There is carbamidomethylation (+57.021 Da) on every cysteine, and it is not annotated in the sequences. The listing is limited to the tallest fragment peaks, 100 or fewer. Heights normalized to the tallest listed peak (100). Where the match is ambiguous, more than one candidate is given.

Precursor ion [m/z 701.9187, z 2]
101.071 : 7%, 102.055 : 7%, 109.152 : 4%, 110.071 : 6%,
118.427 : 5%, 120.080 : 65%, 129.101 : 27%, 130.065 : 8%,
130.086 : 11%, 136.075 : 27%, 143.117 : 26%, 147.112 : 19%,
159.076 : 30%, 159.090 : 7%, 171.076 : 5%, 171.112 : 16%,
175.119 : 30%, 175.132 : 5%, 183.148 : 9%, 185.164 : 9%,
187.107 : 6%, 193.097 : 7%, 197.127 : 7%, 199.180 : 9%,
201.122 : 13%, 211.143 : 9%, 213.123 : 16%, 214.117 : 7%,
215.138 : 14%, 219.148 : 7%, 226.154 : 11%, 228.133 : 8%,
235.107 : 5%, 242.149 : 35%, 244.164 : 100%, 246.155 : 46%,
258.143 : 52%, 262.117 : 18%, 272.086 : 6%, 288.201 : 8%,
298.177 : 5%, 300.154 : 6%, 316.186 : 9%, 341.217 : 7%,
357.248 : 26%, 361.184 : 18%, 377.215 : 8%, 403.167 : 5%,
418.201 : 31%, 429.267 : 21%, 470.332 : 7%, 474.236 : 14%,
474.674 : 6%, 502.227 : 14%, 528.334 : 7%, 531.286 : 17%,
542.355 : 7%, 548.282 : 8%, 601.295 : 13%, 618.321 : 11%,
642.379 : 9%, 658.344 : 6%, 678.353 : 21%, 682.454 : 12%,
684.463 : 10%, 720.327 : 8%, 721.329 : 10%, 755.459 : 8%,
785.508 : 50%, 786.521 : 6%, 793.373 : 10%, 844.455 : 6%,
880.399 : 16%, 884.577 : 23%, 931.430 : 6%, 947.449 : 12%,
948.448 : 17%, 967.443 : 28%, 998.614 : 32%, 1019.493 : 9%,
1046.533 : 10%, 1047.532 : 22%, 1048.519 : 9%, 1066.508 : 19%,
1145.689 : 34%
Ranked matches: {"TGVFNVTTLIIPK": "99%"}
Precursor error: -0.2 ppm
Bond coverage: 10 of 12
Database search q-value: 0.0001
Stretches of unproven order: T1-G2, T8-L9
Assignments:
Imm-F: 120.08
y1-18: 129.10
y1-17: 130.09
y1: 147.11
b2: 159.08
y2-18: 226.15
y2: 244.16
b3: 258.14
int TTL-18: 298.18
int TTL: 316.19
y3: 357.25
int VFN: 361.18
int TTLI: 429.27
y4: 470.33
b5-17: 502.23
b6-17: 601.30
b6: 618.32
y6: 684.46
y7: 785.51
y8: 884.58
y9: 998.61
y10: 1145.69

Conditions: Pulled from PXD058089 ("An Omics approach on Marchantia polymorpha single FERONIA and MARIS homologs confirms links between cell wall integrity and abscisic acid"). Organism: Marchantia polymorpha. The sample: run type: fraction series; material: thallus with rhizoids; pooled conditions: Tak-1, Tak-2, Mpfer-1, Mpmri-1; extract: strong cation exchange fractionation; fraction: SCX fraction 7. Proteins were proteolysed with trypsin. Spectra were recorded on Q Exactive Plus using HCD fragmentation.